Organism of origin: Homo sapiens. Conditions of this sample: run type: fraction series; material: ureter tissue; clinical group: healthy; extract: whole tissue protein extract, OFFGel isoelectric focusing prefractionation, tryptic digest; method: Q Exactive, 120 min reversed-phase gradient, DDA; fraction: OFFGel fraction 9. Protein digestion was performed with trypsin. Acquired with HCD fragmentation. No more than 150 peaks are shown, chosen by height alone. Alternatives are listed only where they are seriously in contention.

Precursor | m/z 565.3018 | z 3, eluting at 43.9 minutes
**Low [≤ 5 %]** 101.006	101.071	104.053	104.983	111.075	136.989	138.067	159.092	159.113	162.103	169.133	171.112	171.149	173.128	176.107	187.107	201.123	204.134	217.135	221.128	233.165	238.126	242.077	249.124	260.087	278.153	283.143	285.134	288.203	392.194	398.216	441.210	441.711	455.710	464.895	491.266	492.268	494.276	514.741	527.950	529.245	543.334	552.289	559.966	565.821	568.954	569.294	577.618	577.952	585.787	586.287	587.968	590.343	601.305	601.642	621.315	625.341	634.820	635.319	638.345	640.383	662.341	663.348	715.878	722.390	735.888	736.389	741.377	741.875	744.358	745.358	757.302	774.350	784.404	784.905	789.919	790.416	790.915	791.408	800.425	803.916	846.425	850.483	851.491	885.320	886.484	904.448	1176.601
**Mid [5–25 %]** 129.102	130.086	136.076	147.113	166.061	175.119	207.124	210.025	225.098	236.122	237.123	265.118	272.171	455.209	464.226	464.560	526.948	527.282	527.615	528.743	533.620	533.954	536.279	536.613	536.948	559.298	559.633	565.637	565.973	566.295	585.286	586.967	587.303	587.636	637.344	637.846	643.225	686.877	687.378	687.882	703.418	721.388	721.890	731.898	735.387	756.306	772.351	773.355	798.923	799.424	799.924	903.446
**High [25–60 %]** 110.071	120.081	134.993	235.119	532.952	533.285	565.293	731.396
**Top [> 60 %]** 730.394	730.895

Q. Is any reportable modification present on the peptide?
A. Nope.

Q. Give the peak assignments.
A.
175.119,y1
662.341,y5
846.425,y7
903.446,y8
637.344,y11++
686.877,y12++
730.394,y13++
798.923,y14++
532.952,y14+++
235.119,b2
721.388,y13-H2O++
789.919,y14-H2O++
790.416,y14-NH3++
207.124,a2
559.298,p-H2O+++
159.113,SV-CO internal
173.128,VT-CO internal
187.107,SV internal
201.123,VT internal
225.098,HS internal
398.216,RGPS internal
110.071,imm. H
120.081,imm. F
159.092,imm. W
111.075,imm. H iso1
236.122,b2 iso1
533.285,y14+++ iso1
533.620,y14+++ iso2
533.954,y14+++ iso3
559.633,p-H2O+++ iso1
559.966,p-H2O+++ iso2
637.846,y11++ iso1
638.345,y11++ iso2
663.348,y5 iso1
687.378,y12++ iso1
687.882,y12++ iso2
721.890,y13-H2O++ iso1
722.390,y13-H2O++ iso2
730.895,y13++ iso1
731.396,y13++ iso2
731.898,y13++ iso3
790.915,y14-NH3++ iso1
799.424,y14++ iso1
799.924,y14++ iso2
800.425,y14++ iso3
904.448,y8 iso1

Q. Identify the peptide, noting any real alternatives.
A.
* PHSVTLRGPSPWGFR (secure)